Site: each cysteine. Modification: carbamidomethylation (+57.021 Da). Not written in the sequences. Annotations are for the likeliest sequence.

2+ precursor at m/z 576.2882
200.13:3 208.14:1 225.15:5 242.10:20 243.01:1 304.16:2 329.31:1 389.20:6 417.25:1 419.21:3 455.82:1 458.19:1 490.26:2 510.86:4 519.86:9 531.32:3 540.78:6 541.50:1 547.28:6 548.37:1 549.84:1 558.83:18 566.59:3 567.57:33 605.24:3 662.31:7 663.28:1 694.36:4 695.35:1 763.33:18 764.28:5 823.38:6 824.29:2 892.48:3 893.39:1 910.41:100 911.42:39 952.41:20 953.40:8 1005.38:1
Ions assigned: y5 (419.21), y6 (547.28), y7 (662.31), y8 (763.33), y9 (910.41), y10++ (519.86), b2 (242.10), b3 (389.20), b4 (490.26), b5 (605.24), y2-H2O (200.13), y9-H2O (892.48), y10-H2O++ (510.86), b2-NH3 (225.15), precursor-H2O++ (567.57), y6 isotope (548.37), y7 isotope (663.28), y8 isotope (764.28), y9 isotope (911.42)
Call: IQFTDQGSGAK
Certainty: 0.99
PTMs: none | Chemical formula: C49H78N14O18 | Monoisotopic mass: 1150.5619 Da | Backbone bonds with an ion: 6 of 10 | Observed mass: 1150.562 Da | Residues the ladder does not order: G7-K11

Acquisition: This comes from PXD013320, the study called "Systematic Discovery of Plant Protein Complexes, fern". Taxonomy: Ceratopteris richardii. Recorded for this sample: run type: fraction series; material: frond extract; extract: native extract, size exclusion chromatography. Enzyme: trypsin. MS/MS acquired on Orbitrap Fusion. Fragments were measured at unit resolution, so match them within 0.5 m/z.